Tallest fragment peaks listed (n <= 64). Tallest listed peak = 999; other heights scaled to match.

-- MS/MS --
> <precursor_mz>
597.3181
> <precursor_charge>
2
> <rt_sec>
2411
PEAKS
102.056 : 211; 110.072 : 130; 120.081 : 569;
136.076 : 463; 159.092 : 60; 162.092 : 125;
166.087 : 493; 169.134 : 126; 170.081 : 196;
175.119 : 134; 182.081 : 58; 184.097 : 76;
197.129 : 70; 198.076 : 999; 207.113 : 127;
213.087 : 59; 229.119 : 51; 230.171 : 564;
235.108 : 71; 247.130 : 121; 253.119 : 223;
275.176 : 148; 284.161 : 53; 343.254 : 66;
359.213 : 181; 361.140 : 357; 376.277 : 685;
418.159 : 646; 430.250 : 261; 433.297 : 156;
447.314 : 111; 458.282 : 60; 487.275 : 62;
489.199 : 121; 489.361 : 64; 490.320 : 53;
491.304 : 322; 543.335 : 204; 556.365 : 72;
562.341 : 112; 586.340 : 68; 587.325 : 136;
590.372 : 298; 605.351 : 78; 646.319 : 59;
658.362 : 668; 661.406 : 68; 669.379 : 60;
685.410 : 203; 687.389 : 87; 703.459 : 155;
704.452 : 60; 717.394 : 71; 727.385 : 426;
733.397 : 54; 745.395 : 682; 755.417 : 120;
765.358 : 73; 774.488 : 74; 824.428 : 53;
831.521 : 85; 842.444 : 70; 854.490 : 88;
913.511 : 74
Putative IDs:
#1 (tmt)-EAIDSPVSF (99%)
Chemical formula: C51[13C]4H85N10[15N]O18 | Theoretical neutral mass: 1192.6179 Da | Error: +3.2 ppm | Bond coverage: 8 of 8 | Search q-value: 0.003 | From protein: Regulator of nonsense transcripts 1 (UPF1, Q92900) | Position in protein: 561-569 | Specificity: one end was not made by the enzyme | Order not shown by the fragments: none
Annotation: 745.395 (b5+) | 658.362 (b4+) | 120.081 (imm(F)) | 230.171 (cleaved tag) | 166.087 (y1+) | 727.385 (b5-H2O+) | 430.250 (b2+) | 253.119 (y2+) | 102.056 (imm(E)) | 543.335 (b3+) | 359.213 (b1+) | 717.394 (a5+) | 235.108 (y2-H2O+) | 842.444 (b6+) | 284.161 (int(SPV))

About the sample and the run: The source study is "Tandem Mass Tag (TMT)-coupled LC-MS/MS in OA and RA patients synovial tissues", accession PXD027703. Species sampled: Homo sapiens. Experimental condition: run type: fraction series; material: synovial tissue; mixed groups: rheumatoid arthritis pools and osteoarthritis pools; extract: high pH reversed-phase peptide fraction. Digest: trypsin. Acquisition details: instrument Q Exactive, fragmentation HCD.